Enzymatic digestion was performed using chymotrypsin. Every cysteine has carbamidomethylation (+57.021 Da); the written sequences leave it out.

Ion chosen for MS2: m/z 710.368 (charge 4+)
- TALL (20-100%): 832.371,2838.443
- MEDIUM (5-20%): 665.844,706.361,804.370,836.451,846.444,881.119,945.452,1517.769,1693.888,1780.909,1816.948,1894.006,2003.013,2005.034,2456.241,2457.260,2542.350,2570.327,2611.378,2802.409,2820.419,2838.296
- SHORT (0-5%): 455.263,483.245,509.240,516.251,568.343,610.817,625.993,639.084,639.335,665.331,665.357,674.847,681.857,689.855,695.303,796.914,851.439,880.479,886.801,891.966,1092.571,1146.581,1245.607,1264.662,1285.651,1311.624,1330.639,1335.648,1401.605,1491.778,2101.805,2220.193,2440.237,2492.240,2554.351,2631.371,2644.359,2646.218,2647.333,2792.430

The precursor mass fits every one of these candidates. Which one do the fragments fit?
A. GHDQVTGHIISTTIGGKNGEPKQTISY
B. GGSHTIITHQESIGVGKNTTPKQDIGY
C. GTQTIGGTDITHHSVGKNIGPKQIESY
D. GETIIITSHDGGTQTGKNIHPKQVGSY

Selected: A, GHDQVTGHIISTTIGGKNGEPKQTISY.

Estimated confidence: very high
Annotated peaks: internal-PKQT at 455.26, y_4 at 483.25, internal-PKQTI at 568.34, b_13-H2O^2 at 665.33, y_13^2 at 689.86, b_7 at 695.30, y_15^2 at 796.91, a_8 at 804.37, b_8 at 832.37, y_7 at 836.45, b_9 at 945.45, y_21-NH3^2 at 1092.57, y_11 at 1264.66, b_25^2 at 1285.65, b_13-NH3 at 1330.64, y_14 at 1491.78, b_15 at 1517.77, y_16 at 1693.89, y_17 at 1780.91, b_18 at 1816.95, y_18 at 1894.01, b_20 at 2003.01, b_24-NH3 at 2440.24, b_24 at 2457.26, a_25 at 2542.35, b_25 at 2570.33, y_25 at 2644.36, parent at 2838.44